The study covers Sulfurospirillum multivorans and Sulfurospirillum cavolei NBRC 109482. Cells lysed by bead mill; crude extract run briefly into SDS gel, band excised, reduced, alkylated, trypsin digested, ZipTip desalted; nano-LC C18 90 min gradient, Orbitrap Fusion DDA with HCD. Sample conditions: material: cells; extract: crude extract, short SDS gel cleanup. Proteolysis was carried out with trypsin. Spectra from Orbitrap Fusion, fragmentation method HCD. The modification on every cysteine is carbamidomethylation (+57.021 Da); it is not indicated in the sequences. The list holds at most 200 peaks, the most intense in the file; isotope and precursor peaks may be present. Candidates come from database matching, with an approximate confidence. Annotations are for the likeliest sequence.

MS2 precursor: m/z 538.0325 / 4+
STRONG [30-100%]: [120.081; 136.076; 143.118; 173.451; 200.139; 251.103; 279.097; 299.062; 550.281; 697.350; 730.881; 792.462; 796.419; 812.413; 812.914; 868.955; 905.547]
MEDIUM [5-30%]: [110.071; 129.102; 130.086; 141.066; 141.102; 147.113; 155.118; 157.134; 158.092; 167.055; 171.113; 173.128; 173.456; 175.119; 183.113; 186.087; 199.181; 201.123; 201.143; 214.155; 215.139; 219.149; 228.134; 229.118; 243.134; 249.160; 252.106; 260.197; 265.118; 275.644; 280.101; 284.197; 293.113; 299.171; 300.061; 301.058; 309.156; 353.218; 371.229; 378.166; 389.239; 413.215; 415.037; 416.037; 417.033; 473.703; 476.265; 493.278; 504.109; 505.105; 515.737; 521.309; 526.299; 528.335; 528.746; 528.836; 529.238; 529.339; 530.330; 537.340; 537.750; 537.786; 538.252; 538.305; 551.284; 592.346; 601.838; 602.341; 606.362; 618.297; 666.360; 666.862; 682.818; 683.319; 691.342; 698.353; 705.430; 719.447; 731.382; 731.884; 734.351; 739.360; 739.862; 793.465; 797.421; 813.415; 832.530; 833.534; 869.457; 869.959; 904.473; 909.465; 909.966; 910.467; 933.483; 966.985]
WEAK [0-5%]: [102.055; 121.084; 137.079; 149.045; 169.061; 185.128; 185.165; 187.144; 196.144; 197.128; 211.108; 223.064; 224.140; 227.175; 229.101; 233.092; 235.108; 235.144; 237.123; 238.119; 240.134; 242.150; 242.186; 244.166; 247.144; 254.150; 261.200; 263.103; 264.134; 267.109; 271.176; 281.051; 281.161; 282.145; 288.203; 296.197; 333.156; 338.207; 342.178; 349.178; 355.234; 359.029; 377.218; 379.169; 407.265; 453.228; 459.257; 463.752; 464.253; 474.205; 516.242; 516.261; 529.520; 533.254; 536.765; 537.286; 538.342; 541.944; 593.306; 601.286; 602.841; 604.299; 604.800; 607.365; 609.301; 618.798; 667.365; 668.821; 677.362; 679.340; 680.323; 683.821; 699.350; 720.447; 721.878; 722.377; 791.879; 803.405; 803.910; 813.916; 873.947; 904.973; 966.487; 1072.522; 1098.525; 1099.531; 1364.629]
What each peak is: {"147.11": "y1 +K", "260.20": "y2 +I", "389.24": "y3 +E", "933.48": "y7", "601.84": "y9^2 +LR", "666.36": "y10^2 +E", "730.88": "y11^2 +E", "541.94": "y12^3 +Y", "868.96": "y13^2 +I", "904.47": "y14^2 +A", "228.13": "b2 +NI", "342.18": "b3 +N", "413.22": "b4 +A", "526.30": "b5 +I", "812.41": "b13^2", "129.10": "y1-18", "130.09": "y1-17", "242.19": "y2-18", "371.23": "y3-18", "721.88": "y11-18^2", "211.11": "b2-17", "803.41": "b13-18^2", "200.14": "a2", "299.17": "int(INA)", "102.06": "imm. E", "110.07": "imm. H", "120.08": "imm. F", "136.08": "imm. Y", "121.08": "imm. F isotope", "137.08": "imm. Y isotope", "201.14": "a2 isotope", "261.20": "y2 isotope", "602.34": "y9^2 isotope", "602.84": "y9^2 2nd isotope", "666.86": "y10^2 isotope", "667.37": "y10^2 2nd isotope", "722.38": "y11-18^2 isotope", "731.38": "y11^2 isotope", "731.88": "y11^2 2nd isotope", "803.91": "b13-18^2 isotope", "812.91": "b13^2 isotope", "813.42": "b13^2 2nd isotope", "813.92": "b13^2 3rd isotope", "869.46": "y13^2 isotope", "869.96": "y13^2 2nd isotope", "904.97": "y14^2 isotope"}
Interpretation: NINAIYEELRPYFHEIK
Certainty: almost certain, 99%
Calculated mass: 2148.1004 Da
Bonds covered: 12 of 16
Protein match: UDP-N-acetylglucosamine 4,6-dehydratase (Configuration-retaining) (SMUL_2465, A0AA86E0G5)
Species: Sulfurospirillum multivorans
Precursor neutral mass: 2148.101 Da
Order taken from the database: N1-I2, L9-R10, P11-F13
Probable co-eluting peptide: DYVFPMFR, charge 2, m/z 537.76; its peaks: y1 175.12, b2 279.10, b3 378.17, y3 453.23, y4 550.28, y5 697.35, y6 796.42